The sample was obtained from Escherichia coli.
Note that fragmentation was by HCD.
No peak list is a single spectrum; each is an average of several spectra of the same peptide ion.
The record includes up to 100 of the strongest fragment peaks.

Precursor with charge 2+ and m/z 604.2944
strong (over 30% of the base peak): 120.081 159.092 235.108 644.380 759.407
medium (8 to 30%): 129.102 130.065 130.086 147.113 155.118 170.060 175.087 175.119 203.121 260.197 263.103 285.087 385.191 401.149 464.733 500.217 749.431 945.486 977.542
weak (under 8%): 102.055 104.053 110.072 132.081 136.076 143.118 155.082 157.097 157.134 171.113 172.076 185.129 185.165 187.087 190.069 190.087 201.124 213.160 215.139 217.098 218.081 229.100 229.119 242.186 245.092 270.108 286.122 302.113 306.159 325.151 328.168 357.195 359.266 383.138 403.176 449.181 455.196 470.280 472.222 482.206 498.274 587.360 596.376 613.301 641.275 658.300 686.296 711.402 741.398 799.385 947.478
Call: DFWDGPMVIK, probability 99%
Chemical formula: C57H82N12O15S; Monoisotopic mass: 1206.5743 Da; Explained intensity: 65%; From protein: L-lactate dehydrogenase (lldD, P33232); Position in protein: 242-251
Explained peaks:
y1	147.11
y2	260.20
y3	359.27
y5	587.36
y6	644.38
y7	759.41
y8	945.49
b2	263.10
b3	449.18
y1-H2O	129.10
y1-NH3	130.09
y2-H2O	242.19
y7-H2O	741.40
y8-NH3(2+)	464.73
b2-H2O	245.09
a2	235.11
int. GP	155.08
int. VI-CO	185.17
int. VI	213.16
int. PM	229.10
int. DGP	270.11
int. GPM	286.12
int. WD	302.11
int. PMV	328.17
int. GPMV	385.19
int. DGPM	401.15
immonium M	104.05
immonium F	120.08
immonium W	159.09